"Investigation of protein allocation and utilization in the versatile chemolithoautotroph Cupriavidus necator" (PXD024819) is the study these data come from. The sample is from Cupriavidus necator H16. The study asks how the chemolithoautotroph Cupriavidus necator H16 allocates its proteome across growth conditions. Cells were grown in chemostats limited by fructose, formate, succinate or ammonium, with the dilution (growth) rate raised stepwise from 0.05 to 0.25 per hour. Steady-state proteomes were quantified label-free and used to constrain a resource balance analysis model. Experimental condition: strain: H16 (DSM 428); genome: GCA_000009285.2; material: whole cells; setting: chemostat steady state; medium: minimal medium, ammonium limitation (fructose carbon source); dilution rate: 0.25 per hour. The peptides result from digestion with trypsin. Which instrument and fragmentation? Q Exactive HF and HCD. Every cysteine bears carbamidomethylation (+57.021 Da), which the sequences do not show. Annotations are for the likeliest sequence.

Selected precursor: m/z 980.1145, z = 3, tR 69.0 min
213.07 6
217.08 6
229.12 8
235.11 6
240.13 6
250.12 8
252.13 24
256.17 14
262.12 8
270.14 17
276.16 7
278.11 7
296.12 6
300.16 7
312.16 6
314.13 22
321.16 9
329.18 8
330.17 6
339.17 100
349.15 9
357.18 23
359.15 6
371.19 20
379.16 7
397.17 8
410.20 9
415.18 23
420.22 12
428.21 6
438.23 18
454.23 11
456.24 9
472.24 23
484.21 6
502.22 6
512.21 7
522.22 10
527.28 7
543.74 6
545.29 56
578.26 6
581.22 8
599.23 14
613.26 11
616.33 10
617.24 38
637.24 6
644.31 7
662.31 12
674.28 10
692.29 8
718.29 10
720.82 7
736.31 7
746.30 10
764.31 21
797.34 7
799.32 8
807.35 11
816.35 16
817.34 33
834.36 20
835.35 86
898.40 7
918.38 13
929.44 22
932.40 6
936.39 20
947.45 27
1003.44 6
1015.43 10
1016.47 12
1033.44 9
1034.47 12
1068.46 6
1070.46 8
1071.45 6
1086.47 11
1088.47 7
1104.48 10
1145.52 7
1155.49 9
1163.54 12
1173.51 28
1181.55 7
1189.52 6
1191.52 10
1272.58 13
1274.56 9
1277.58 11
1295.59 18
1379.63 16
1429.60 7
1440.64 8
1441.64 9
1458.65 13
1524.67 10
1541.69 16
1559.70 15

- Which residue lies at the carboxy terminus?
  That is alanine (A).

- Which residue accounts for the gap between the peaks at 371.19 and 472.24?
  Spacing 101.05 -> threonine (T), residue mass 101.05.

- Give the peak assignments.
  276.16 [y_3], 545.29 [y_6], 616.33 [y_7], 1379.63 [y_14], 256.17 [b_3], 371.19 [b_4], 472.24 [b_5], 662.31 [b_6], 834.36 [b_8], 947.45 [b_9], 1034.47 [b_10], 1181.55 [b_11], 1295.59 [b_12], 1458.65 [b_13], 1559.70 [b_14], 329.18 [y_4-H2O], 527.28 [y_6-H2O], 454.23 [b_5-H2O], 644.31 [b_6-H2O], 816.35 [b_8-H2O], 929.44 [b_9-H2O], 1016.47 [b_10-H2O], 1163.54 [b_11-H2O], 1277.58 [b_12-H2O], 1440.64 [b_13-H2O], 1441.64 [b_13-NH3], 1541.69 [b_14-H2O], 252.13 [internal APT-H2O], 270.14 [internal APT], 296.12 [internal PTD-H2O], 300.16 [internal ALD], 312.16 [internal LDT-H2O], 314.13 [internal PTD], 330.17 [internal LDT], 349.15 [internal TW[Trp->Kynurenin]G], 357.18 [internal PTAS], 379.16 [internal NYT], 415.18 [internal TPTD], 456.24 [internal PTASV], 502.22 [internal PTDTS], 512.21 [internal SFNY], 617.24 [internal PTDTSD]

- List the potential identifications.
  AALDTW[Trp->Kynurenin]GDISFNYTPTDTSDFAPTASVA
ID confidence: fairly confident